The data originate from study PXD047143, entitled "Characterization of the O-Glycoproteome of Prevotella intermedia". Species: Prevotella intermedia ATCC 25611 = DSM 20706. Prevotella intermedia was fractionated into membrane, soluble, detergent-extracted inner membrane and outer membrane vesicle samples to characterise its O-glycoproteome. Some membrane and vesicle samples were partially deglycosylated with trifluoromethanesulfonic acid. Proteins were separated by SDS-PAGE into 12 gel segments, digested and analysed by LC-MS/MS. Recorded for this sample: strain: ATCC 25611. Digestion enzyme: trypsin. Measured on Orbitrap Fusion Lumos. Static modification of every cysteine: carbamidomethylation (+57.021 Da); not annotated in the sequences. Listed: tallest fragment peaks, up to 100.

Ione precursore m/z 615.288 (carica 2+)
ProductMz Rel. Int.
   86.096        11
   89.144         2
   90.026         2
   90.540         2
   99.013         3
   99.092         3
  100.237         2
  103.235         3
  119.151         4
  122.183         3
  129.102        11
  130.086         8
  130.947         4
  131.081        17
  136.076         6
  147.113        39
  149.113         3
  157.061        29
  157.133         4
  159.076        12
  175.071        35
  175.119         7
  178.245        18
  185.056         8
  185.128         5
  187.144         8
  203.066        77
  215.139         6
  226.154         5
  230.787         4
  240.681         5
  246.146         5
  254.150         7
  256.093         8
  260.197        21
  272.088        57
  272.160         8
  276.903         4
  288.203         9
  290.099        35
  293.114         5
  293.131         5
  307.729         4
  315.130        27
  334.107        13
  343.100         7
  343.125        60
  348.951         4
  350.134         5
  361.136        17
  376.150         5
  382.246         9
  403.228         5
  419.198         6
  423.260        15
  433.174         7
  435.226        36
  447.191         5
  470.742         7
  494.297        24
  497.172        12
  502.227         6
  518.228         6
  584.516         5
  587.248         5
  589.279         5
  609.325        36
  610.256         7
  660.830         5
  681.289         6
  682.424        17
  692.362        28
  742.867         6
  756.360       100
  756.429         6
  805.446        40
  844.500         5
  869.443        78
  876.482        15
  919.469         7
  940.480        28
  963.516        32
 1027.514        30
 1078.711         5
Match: SDSAIM[Oxidation]DAYIK (prob. 0.99)
Modifications: oxidation on M6; Molecular formula: C52H84N12O20S; Calculated mass: 1228.5646 Da; Share of listed intensity explained: 76%; Cleavages seen: 9 of 10; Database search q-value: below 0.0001; Precursor neutral mass: 1228.561 Da
What each peak is: 756.360 y6; 869.443 y7; 203.066 b2; 343.125 b4-18; 272.088 b3-18; 805.446 y7-64; 147.113 y1; 609.325 y5; 435.226 y7^2+; 175.071 a2; 290.099 b3; 963.516 y9-64; 1027.514 y9; 692.362 y6-64; 940.480 y8; 494.297 y4; 260.197 y2; 131.081 int(SA-28); 361.136 b4; 423.260 y3; 876.482 y8-64; 334.107 int(M[Oxidation]DA); 159.076 int(SA); 497.172 int(M[Oxidation]DAY); 129.102 y1-18; 86.096 imm L/I; 185.056 b2-18; 130.086 y1-17; 272.160 int(SAI); 254.150 int(SAI-18); 470.742 y8^2+; 419.198 int(SAIM[Oxidation]); 136.076 imm Y; 185.128 int(AI); 350.134 int(DAY); 403.228 y7-64^2+; 447.191 int(AIM[Oxidation]D); 157.133 int(AI-28)